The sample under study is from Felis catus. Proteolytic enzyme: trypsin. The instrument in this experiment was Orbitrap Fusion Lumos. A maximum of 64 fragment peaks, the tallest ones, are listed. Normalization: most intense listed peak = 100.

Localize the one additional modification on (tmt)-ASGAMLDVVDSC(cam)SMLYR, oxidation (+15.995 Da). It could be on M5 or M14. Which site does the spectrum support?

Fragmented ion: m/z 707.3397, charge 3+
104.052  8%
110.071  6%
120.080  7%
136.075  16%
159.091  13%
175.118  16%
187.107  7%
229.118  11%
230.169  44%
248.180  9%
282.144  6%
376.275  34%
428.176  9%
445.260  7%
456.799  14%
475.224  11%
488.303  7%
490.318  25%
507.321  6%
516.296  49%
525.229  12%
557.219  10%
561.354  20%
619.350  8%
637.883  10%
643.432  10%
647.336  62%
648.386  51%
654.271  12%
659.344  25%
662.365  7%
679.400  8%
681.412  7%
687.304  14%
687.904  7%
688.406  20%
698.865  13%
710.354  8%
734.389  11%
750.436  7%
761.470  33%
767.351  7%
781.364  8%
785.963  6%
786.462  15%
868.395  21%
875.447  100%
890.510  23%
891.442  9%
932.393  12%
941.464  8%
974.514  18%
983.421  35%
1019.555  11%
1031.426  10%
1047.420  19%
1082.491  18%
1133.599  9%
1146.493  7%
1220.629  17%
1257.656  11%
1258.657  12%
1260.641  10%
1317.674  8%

b(5) at 647.336, b(7) at 875.447 and y(8) at 1047.420: consistent with M14, not with M5. The modification is placed on M14, which gives (tmt)-ASGAMLDVVDSC(cam)SM(ox)LYR.

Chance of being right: 99%
Annotated peaks: {"104.052": "Imm-M", "136.075": "Imm-Y", "175.118": "y(1)", "230.169": "cleaved tag", "445.260": "b(3)", "488.303": "a(4)", "516.296": "b(4)", "619.350": "a(5)", "647.336": "b(5)", "781.364": "y(6)-CH4SO", "868.395": "y(7)-CH4SO", "875.447": "b(7)", "932.393": "y(7)", "974.514": "b(8)", "983.421": "y(8)-CH4SO", "1047.420": "y(8)", "1082.491": "y(9)-CH4SO", "1146.493": "y(9)"}